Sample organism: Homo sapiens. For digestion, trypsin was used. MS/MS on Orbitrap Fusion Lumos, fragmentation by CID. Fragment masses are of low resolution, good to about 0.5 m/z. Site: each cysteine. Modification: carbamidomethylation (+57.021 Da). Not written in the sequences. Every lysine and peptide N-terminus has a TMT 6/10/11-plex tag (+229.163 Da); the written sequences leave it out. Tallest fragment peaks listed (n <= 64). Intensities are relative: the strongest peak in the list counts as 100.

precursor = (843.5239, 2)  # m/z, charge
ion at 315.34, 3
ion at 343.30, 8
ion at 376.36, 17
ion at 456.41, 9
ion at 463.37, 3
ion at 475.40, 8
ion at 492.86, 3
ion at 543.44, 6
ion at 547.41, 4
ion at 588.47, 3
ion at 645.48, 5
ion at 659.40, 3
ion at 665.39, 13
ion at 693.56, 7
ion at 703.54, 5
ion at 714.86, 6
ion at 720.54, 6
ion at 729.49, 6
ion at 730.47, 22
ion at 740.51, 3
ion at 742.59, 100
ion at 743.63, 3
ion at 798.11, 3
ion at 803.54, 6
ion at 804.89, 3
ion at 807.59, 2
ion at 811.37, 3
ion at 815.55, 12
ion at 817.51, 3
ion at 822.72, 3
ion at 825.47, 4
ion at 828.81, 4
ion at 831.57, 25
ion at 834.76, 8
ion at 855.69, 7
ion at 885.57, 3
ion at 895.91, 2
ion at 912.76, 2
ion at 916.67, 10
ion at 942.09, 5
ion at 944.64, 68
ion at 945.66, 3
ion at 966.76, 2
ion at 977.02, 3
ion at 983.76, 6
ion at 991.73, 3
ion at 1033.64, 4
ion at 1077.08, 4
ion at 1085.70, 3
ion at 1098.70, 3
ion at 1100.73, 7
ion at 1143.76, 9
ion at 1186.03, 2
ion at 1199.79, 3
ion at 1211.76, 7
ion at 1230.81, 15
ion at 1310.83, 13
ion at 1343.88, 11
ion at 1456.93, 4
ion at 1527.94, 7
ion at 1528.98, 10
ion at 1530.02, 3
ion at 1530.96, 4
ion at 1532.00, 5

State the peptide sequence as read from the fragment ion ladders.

From precursor m/z 843.5239 and charge 2+, the neutral mass comes to 1685.033 Da.

y series (read from the C-terminus; start 19.018, water plus a proton):
y1 376.36: +357.34 = K(+229.16)
y2 475.40: +99.04 = V
y3 588.47: +113.07 = L/I
y4 645.48: +57.01 = G
y5 742.59: +97.11 = P
y6 855.69: +113.10 = L/I
y7 983.76: +128.07 = Q
y8 1143.76: +160.00 = C(+57.02)
y9 1230.81: +87.05 = S
y10 1343.88: +113.07 = L/I
Subtracting the last y ion from MH+: 342.16 = L/I with the terminal +229.16

b series read N-terminus first; origin at a proton (1.007):
b1 343.30: +342.29 = L/I with the terminal +229.16
b2 456.41: +113.11 = L/I
b3 543.44: +87.03 = S
b4 703.54: +160.10 = C(+57.02)
b5 831.57: +128.03 = Q
b6 944.64: +113.07 = L/I
b8 1098.70: +154.06 = perhaps G + P (order unknown)
b9 1211.76: +113.06 = L/I
b10 1310.83: +99.07 = V
From the last b ion up to MH+ less water: 357.20 = K(+229.16)

The spectrum is assigned to LLSCQIPGLVK, calculated mass 1685.032 Da. The ladders do not distinguish L from I.

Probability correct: 99%
Annotated peaks: 376.36 = y1; 475.40 = y2; 588.47 = y3; 645.48 = y4; 742.59 = y5; 855.69 = y6; 983.76 = y7; 1143.76 = y8; 1230.81 = y9; 1343.88 = y10; 343.30 = b1; 456.41 = b2; 543.44 = b3; 703.54 = b4; 831.57 = b5; 944.64 = b6; 1098.70 = b8; 1211.76 = b9; 1310.83 = b10; 966.76 = y7-NH3; 315.34 = a1; 803.54 = a5; 916.67 = a6; 834.76 = precursor-H2O(2+); 743.63 = y5 13C; 945.66 = b6 13C